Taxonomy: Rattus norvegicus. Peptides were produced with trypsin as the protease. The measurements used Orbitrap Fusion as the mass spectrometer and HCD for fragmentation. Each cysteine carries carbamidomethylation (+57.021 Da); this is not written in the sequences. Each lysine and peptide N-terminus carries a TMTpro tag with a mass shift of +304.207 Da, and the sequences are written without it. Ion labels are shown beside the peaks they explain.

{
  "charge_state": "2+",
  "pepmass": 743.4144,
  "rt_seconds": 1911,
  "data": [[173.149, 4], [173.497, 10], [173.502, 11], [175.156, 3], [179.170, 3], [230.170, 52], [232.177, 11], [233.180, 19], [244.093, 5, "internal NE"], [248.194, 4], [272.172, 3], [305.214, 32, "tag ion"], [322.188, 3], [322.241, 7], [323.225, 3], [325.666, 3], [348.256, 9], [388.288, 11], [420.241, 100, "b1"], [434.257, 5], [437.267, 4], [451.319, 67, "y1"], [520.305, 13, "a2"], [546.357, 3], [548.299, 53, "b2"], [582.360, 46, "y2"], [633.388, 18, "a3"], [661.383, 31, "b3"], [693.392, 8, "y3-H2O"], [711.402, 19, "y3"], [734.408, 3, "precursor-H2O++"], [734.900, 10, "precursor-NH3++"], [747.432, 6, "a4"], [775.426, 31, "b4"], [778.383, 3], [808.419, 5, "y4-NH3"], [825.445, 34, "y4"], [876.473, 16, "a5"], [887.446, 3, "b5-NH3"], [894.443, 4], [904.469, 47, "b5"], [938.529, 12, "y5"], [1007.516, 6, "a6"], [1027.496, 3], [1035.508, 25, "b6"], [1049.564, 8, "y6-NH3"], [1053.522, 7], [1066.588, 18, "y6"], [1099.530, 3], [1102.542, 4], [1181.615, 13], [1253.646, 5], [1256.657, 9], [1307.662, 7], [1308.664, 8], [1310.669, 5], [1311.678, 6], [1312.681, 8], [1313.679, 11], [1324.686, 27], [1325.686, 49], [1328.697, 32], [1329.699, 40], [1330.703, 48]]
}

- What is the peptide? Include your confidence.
  * DQLNEMK	99%

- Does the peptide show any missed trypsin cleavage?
  No.

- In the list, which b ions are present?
  b1, b2, b3, b4, b5 and b6.

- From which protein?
  Microtubule-actin cross-linking factor 1 (Macf1, D3ZHV2), residues 4193 to 4199.